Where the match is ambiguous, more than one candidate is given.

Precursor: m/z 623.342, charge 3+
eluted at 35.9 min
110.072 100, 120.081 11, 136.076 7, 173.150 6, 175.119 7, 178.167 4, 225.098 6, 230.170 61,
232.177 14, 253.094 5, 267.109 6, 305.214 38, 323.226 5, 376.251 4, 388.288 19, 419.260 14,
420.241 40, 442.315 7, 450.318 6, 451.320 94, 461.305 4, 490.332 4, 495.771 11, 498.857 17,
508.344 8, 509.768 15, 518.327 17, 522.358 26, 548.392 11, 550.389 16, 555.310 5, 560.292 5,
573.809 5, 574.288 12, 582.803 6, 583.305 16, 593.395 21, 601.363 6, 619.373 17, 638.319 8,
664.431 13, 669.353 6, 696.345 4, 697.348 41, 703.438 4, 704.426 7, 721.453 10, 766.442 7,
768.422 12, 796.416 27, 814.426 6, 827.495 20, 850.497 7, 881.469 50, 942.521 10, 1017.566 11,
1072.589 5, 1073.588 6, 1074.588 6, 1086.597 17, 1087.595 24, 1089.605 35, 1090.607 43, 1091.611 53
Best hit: [TMTpro]-NVTFDHEQAAK[TMTpro]
P(correct): 0.99
Formula: C70[13C]14H132N18[15N]4O25
Calculated mass: 1867.0085 Da
Explained intensity: 42%
Cleavages seen: 10 of 10
Precursor neutral mass: 1867.004 Da
Residues the ladder does not order: none
Peak labels: 451.320 -> y1 | 522.358 -> y2 | 593.395 -> y3 | 721.453 -> y4 | 850.497 -> y5 | 419.260 -> b1 | 518.327 -> b2 | 619.373 -> b3 | 766.442 -> b4 | 881.469 -> b5 | 509.768 -> b6^2 | 574.288 -> b7^2 | 638.319 -> b8^2 | 703.438 -> y4-18 | 704.426 -> y4-17 | 601.363 -> b3-18 | 490.332 -> a2 | 110.072 -> Imm-H | 120.081 -> Imm-F | 305.214 -> whole tag

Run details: organism=Arabidopsis thaliana. Recorded for this sample: material: seedlings; medium: MS solid medium. Proteins were digested with trypsin. How were the spectra acquired? On Q Exactive HF, using HCD.